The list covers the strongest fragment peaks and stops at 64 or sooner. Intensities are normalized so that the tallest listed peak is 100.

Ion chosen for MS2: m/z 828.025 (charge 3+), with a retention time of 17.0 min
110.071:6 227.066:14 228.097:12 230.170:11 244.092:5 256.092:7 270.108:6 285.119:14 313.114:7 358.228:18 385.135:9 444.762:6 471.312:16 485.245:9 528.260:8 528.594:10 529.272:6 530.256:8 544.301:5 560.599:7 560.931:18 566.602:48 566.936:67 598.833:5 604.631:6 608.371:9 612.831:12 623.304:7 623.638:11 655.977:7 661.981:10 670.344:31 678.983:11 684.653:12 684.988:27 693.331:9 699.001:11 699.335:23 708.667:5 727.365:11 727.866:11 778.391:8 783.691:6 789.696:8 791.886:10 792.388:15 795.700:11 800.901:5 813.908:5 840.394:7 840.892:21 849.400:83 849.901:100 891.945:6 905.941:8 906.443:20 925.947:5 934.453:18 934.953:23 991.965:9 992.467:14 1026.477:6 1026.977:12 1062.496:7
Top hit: [+229.1629]-QLHGHREHDNEDLGDS[+79.9663]AEN
Match confidence: almost certain, 99%
Not ruled out: none close
Theoretical neutral mass: 2481.0509 Da
Species: Mus musculus
Measured neutral mass: 2481.053 Da
Cleavage: one end was not made by the enzyme
Stretches of unproven order: G4-E7, S16-N19
Explained peaks: {"110.071": "imm. H", "230.170": "cleaved tag", "244.092": "y2-H2O", "358.228": "b1", "471.312": "b2", "544.301": "b7 2+", "608.371": "b3", "612.831": "b8 2+", "670.344": "b9 2+", "727.365": "b10 2+", "727.866": "b10 2+ M+1", "791.886": "b11 2+", "792.388": "b11 2+ M+1", "840.394": "b12-H2O 2+", "840.892": "b12-NH3 2+", "849.400": "b12 2+", "849.901": "b12 2+ M+1", "905.941": "b13 2+", "925.947": "b14-NH3 2+", "934.453": "b14 2+", "934.953": "b14 2+ M+1", "991.965": "b15 2+", "992.467": "b15 2+ M+1", "1026.477": "b16-H3PO4 2+", "1026.977": "b16-H3PO4 2+ M+1"}

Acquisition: Taxon: Mus musculus. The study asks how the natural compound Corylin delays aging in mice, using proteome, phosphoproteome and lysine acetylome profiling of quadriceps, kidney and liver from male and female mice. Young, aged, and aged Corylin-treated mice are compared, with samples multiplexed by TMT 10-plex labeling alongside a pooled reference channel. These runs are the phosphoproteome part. Experimental condition: strain: C57BL/6J; material: quadriceps muscle; extract: TiO2 phosphopeptide enrichment (acetyl-lysine flow-through); sex: female; mixed groups: young, aged, aged + Corylin, pooled reference. Digestion of the proteins employed trypsin. The instrument used was Orbitrap Fusion Lumos.